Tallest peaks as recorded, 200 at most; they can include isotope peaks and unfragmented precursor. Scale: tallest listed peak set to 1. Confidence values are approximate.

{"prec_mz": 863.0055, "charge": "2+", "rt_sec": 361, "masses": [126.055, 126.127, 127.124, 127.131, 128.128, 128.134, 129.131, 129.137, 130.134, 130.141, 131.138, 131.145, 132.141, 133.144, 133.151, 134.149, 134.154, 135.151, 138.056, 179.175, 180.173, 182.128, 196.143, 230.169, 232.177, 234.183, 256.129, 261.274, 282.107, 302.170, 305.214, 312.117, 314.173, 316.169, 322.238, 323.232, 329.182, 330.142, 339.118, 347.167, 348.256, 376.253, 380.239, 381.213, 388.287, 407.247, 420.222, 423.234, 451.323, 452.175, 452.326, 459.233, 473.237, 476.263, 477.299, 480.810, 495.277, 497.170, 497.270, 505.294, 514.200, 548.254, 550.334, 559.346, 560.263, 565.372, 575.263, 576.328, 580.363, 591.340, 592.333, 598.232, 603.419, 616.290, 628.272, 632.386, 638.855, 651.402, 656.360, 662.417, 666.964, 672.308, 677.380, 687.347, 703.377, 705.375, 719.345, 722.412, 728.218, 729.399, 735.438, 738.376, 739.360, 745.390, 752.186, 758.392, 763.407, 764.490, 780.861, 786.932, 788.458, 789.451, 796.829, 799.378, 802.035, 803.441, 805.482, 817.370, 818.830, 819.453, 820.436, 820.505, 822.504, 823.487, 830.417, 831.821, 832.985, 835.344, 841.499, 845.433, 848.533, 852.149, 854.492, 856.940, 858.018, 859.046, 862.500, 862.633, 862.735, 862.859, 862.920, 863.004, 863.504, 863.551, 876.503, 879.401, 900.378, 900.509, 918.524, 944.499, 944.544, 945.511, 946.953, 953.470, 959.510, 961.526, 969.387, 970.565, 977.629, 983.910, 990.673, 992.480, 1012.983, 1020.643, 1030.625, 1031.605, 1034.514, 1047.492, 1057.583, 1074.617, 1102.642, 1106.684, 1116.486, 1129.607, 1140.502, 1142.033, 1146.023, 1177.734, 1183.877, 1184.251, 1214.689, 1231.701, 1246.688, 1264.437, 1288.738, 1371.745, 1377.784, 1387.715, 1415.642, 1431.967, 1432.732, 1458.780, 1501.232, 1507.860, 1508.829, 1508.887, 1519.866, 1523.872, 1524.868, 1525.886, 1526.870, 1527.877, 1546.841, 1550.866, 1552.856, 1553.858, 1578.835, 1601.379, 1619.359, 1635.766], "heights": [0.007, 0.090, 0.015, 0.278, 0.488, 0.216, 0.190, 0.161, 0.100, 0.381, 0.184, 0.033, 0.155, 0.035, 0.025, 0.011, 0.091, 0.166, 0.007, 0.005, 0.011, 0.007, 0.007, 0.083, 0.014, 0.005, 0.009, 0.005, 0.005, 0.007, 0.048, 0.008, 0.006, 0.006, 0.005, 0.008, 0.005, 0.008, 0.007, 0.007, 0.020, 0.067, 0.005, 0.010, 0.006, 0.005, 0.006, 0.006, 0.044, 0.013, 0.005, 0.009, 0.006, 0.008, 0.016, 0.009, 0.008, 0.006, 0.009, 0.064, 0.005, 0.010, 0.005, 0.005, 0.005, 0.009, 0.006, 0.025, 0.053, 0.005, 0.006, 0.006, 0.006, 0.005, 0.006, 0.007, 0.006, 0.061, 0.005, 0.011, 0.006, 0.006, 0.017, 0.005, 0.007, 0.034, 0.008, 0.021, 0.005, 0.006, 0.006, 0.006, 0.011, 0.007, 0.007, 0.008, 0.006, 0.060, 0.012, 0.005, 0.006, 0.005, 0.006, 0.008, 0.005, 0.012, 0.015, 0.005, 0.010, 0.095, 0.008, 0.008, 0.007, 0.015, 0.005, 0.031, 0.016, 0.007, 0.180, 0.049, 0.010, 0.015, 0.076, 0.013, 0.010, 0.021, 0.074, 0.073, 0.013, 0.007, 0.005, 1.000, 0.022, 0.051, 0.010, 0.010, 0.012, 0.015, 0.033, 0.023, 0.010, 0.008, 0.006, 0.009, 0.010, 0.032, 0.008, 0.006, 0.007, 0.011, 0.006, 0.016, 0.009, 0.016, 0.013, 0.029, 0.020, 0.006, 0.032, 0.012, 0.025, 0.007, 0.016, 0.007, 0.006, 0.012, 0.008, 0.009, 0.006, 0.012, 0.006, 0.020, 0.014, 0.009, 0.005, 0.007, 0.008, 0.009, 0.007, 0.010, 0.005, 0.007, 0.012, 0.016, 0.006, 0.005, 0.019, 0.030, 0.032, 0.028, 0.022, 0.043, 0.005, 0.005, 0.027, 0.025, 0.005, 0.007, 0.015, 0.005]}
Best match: [TMTpro]-AEAER[Deamidated]VLAEK[TMTpro], probability 90%
Formula: C63[13C]14H131N15[15N]4O24 | Error: -0.1 ppm | Matched intensity: 68% | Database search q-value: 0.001 | Protein match: Plectin (PLEC, Q15149) | Position in protein: 1966-1975 | Taxon: Homo sapiens | Observed mass: 1723.996 Da
Ions assigned: prec++ 863.004; reporter 128.128; reporter 130.141; reporter 127.131; reporter 128.134; reporter 129.131; reporter 131.138; reporter 135.151; reporter 129.137; reporter 132.141; reporter 130.134; reporter 134.154; reporter 126.127; prec-NH3++ 854.492; b1 376.253; b2 505.294; y3 651.402; y4 764.490; y2 580.363; b5-NH3 845.433; cleaved tag 305.214; y1 451.323; reporter 133.144; b4 705.375; reporter 131.145; b6 961.526; b7-NH3 1057.583; b3 576.328; reporter 133.151; b6-NH3 944.499; prec++ isotope 863.504; a1 348.256; a4 677.380; y6 1020.643; a2 477.299; reporter 127.124; b7 1074.617; reporter 134.149; b6-NH3 isotope 945.511; internal-LAE 314.173; y1 isotope 452.326

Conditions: The biological material was derived from Homo sapiens. Conditions of this sample: run type: fraction series; material: spinal cord tissue; extract: high-pH reversed-phase peptide fraction; fraction: 55. Proteins were cut into peptides with trypsin. Which instrument and fragmentation? Orbitrap Astral and HCD.